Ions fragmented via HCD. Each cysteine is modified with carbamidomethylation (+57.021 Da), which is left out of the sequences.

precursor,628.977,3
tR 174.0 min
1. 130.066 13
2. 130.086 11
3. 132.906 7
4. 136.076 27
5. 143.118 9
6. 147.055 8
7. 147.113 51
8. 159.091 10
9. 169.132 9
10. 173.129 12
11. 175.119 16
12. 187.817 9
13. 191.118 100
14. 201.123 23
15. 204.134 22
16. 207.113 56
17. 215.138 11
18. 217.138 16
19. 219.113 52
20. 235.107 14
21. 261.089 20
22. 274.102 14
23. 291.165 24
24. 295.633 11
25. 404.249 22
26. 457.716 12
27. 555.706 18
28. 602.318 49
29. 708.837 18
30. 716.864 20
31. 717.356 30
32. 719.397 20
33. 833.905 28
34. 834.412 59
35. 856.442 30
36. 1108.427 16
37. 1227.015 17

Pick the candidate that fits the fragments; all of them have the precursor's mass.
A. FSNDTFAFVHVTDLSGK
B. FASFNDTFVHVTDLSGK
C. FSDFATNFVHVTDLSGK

B fits best.

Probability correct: 0.99
Matched peaks: y1-17 at 130.086 | y1 at 147.113 | internal VT-28 at 173.129 | a2 at 191.118 | internal VT at 201.123 | y2 at 204.134 | internal SF-28 at 207.113 | b2 at 219.113 | internal SF at 235.107 | y3 at 291.165 | y4 at 404.249 | y11^2 at 602.318 | y13^2 at 716.864 | y7 at 719.397 | y15^2 at 833.905 | y8 at 856.442